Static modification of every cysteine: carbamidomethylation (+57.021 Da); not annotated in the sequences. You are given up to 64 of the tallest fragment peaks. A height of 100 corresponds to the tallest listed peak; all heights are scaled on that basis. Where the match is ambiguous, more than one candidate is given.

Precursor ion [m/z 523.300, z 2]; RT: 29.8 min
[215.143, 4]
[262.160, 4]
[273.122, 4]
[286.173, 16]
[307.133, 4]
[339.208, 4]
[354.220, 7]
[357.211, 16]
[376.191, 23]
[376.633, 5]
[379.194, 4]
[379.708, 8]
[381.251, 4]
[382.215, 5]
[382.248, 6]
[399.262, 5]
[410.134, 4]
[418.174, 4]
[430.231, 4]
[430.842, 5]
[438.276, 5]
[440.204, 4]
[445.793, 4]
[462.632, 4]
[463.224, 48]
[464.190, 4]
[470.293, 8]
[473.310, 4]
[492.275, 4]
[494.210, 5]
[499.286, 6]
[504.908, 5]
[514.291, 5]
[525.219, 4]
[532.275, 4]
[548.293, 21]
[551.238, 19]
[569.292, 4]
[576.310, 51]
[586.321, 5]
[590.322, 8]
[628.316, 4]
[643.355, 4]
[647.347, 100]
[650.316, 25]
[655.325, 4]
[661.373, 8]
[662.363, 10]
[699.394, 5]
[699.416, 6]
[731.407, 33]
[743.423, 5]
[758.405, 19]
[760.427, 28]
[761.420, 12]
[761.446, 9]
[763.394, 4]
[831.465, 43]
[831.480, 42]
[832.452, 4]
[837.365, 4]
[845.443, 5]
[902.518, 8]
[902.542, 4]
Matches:
* TLALAISGSGR [99%]
Monoisotopic mass: 1044.5928 Da; Matched intensity: 45%; Backbone bonds with an ion: 6 of 10; Protein match: Cyclic pyranopterin monophosphate synthase (moaC, B8GWX1); Protein's organism: Caulobacter vibrioides; Neutral mass: 1044.585 Da; Order not fixed by the main ion series: T1-L2, G8-R11
Fragment annotation:
| m/z | ion |
|---|---|
| 376.191 | y4 |
| 463.224 | y5 |
| 576.310 | y6 |
| 647.347 | y7 |
| 760.427 | y8 |
| 831.465 | y9 |
| 215.143 | b2 |
| 286.173 | b3 |
| 399.262 | b4 |
| 470.293 | b5 |
| 381.251 | b4-H2O |
| 514.291 | precursor-H2O++ |

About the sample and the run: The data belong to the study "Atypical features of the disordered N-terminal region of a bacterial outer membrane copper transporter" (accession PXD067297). Source species: Caulobacter vibrioides NA1000. Conditions of this sample: strain: NA1000; medium: PYE. The enzyme used for digestion was trypsin. The instrument was timsTOF Pro.